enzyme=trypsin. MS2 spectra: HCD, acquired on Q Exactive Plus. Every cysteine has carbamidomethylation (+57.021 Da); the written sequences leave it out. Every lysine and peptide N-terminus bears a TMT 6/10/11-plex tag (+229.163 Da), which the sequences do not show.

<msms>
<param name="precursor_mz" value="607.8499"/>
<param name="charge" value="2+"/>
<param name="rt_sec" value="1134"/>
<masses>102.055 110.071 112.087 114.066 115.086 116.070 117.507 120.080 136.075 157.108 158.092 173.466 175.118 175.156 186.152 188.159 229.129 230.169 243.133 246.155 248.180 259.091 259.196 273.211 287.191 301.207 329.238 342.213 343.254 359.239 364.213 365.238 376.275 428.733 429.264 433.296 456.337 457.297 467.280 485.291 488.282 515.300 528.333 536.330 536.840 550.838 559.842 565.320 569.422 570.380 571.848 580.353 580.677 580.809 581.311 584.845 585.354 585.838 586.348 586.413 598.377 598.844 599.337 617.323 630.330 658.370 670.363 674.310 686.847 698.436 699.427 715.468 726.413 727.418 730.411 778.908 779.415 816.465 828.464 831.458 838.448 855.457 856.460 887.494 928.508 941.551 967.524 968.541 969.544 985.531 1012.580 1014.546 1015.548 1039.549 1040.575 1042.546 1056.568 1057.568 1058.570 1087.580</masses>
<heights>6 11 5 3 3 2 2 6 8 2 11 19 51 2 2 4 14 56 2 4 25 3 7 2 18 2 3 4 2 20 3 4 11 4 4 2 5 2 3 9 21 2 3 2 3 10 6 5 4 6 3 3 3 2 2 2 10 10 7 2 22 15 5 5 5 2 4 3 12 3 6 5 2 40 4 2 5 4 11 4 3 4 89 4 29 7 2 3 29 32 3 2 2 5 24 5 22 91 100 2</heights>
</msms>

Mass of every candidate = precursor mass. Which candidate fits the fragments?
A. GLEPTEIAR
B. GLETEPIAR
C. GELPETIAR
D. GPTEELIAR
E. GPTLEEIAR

E - GPTLEEIAR. b and y ions with a match: 10 for A, 8 for B, 8 for C, 11 for D and 15 for E.

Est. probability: 99%
Annotation: 175.118 y1, 246.155 y2, 359.239 y3, 488.282 y4, 617.323 y5, 730.411 y6, 831.458 y7, 928.508 y8, 287.191 b1, 485.291 b3, 598.377 b4, 727.418 b5, 856.460 b6, 969.544 b7, 1040.575 b8, 157.108 y1-H2O, 158.092 y1-NH3, 229.129 y2-NH3, 342.213 y3-NH3, 467.280 b3-H2O, 838.448 b6-H2O, 259.196 a1, 457.297 a3, 570.380 a4, 699.427 a5, 828.464 a6, 941.551 a7, 1012.580 a8, 598.844 parent-H2O++, 599.337 parent-NH3++, 243.133 internal LE, 259.091 internal EE, 102.055 immonium E, 112.087 immonium R-NH3, 230.169 cleaved tag